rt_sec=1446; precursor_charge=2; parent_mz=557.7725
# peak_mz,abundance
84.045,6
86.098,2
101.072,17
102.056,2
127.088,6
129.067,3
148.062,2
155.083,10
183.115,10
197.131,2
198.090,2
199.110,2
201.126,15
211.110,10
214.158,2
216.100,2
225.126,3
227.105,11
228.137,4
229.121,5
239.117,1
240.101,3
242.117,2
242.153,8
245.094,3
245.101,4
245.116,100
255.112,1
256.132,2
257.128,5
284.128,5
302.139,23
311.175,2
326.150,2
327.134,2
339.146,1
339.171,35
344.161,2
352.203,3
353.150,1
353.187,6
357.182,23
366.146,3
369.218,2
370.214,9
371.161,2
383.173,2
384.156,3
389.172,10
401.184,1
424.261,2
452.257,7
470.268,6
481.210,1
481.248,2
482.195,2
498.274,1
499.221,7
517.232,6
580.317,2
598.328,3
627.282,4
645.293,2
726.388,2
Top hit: EVQLQQSGPE, probability 99%
PTMs: none; Chemical formula: C46H75N13O19; Precursor mass error: +0.2 ppm; Share of listed intensity explained: 84%; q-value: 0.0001; Observed mass: 1113.530 Da
Fragment matches: 148.062 [y_1] | 245.116 [y_2] | 302.139 [y_3] | 389.172 [y_4] | 517.232 [y_5] | 645.293 [y_6] | 229.121 [b_2] | 357.182 [b_3] | 470.268 [b_4] | 598.328 [b_5] | 726.388 [b_6] | 227.105 [y_2-H2O] | 284.128 [y_3-H2O] | 371.161 [y_4-H2O] | 499.221 [y_5-H2O] | 627.282 [y_6-H2O] | 211.110 [b_2-H2O] | 339.171 [b_3-H2O] | 452.257 [b_4-H2O] | 580.317 [b_5-H2O] | 102.056 [a_1] | 201.126 [a_2] | 127.088 [internal GP-CO] | 155.083 [internal GP] | 198.090 [internal QS-H2O] | 214.158 [internal QL-CO] | 216.100 [internal QS] | 228.137 [internal VQ] | 242.117 [internal SGP] | 242.153 [internal QL] | 257.128 [internal QQ] | 326.150 [internal QQS-H2O] | 344.161 [internal QQS] | 370.214 [internal QLQ] | 401.184 [internal QQSG] | 498.274 [internal QLQQ] | 84.045 [imm. E-H2O] | 86.098 [imm. L/I] | 101.072 [imm. Q]

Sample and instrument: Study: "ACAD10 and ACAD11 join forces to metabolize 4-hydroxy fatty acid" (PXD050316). Taxon: Homo sapiens. Experimental condition: material: cell lysate affinity pull-down; extract: anti-HA pull-down. Enzymatic digestion was performed using Glu-C. Setup: Orbitrap Fusion Lumos, HCD.